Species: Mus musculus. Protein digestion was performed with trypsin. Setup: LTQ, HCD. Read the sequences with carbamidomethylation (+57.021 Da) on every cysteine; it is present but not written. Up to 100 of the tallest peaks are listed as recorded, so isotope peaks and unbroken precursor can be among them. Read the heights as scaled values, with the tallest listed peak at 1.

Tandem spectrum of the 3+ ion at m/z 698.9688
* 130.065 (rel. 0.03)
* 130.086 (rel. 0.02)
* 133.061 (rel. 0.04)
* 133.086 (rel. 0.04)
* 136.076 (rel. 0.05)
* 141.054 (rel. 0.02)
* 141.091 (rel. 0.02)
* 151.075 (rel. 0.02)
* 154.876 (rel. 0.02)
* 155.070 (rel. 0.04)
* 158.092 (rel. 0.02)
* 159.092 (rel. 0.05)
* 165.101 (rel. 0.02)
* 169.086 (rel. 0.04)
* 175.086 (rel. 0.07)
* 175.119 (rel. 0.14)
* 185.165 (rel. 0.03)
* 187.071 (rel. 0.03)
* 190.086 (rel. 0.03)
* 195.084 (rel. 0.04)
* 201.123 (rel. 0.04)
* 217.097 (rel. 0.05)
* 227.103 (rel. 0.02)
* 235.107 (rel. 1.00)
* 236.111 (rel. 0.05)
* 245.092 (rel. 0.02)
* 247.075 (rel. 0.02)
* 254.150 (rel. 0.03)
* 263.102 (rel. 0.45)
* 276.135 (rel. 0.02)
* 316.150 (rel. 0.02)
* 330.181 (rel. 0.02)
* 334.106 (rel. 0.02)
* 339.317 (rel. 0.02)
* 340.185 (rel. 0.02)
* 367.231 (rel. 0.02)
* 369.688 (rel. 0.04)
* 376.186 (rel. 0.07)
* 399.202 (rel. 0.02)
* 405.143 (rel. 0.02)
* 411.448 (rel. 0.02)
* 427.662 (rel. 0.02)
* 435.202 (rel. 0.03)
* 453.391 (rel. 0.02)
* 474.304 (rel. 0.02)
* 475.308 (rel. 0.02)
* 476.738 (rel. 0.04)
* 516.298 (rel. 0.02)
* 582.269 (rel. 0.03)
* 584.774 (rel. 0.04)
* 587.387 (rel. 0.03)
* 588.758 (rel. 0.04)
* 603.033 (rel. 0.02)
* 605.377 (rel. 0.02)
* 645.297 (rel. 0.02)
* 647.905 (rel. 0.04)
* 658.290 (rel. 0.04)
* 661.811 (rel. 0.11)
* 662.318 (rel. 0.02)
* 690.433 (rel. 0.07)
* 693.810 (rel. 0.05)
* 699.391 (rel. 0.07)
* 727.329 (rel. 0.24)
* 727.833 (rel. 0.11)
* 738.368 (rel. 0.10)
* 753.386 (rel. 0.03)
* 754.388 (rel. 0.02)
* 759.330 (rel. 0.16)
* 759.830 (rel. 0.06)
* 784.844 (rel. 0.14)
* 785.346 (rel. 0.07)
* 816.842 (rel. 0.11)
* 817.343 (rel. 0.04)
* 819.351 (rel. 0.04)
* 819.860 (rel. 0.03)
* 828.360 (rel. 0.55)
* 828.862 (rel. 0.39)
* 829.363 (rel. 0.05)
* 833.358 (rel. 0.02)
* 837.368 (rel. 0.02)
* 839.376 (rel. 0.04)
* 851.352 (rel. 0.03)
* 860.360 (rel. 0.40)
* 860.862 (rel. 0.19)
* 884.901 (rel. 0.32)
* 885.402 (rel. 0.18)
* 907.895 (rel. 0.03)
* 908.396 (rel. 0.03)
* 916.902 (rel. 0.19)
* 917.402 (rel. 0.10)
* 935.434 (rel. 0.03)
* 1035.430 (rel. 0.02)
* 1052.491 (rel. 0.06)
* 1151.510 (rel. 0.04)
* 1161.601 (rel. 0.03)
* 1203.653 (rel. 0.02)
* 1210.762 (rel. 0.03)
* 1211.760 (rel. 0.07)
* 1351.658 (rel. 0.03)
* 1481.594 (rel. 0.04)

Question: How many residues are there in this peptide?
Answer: Residue count: 17.

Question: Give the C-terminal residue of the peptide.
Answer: Arginine, symbol R.

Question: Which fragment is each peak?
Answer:
- y1, 175.119
- y3, 435.202
- y4, 582.269
- y5, 738.368
- y5 2+, 369.688
- y7 2+, 476.738
- y9 2+, 584.774
- y10 2+, 658.290
- y11 2+, 693.810
- y12 2+, 759.330
- y13 2+, 816.842
- y14 2+, 860.360
- y15 2+, 916.902
- b2, 263.102
- b3, 376.186
- y1-NH3, 158.092
- y7-NH3, 935.434
- y9-NH3, 1151.510
- y11-CH4SO 2+, 661.811
- y12-CH4SO 2+, 727.329
- y13-CH4SO 2+, 784.844
- y14-CH4SO 2+, 828.360
- y14-H2O 2+, 851.352
- y15-CH4SO 2+, 884.901
- y15-H2O 2+, 907.895
- b2-H2O, 245.092
- a2, 235.107
- internal LS, 201.123
- internal DM, 247.075
- internal LSD, 316.150
- internal SDM, 334.106
- internal SDMA, 405.143
- a2 isotope, 236.111
- y11-CH4SO 2+ isotope, 662.318
- y12-CH4SO 2+ isotope, 727.833
- y12 2+ isotope, 759.830
- y13-CH4SO 2+ isotope, 785.346
- y13 2+ isotope, 817.343
- y14-CH4SO 2+ isotope, 828.862
- y14-CH4SO 2+ 2nd isotope, 829.363
- y14 2+ isotope, 860.862
- y15-CH4SO 2+ isotope, 885.402
- y15-H2O 2+ isotope, 908.396
- y15 2+ isotope, 917.402

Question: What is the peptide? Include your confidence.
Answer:
1. DFLSDMAM[Oxidation]SEVDRFMER, very high, 99%

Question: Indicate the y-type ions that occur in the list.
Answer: y1, y3, y4, y5, y7, y9, y10, y11, y12, y13, y14 and y15.

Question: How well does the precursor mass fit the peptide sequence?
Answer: We calculate m/z 698.9692, so the error is -0.5 ppm.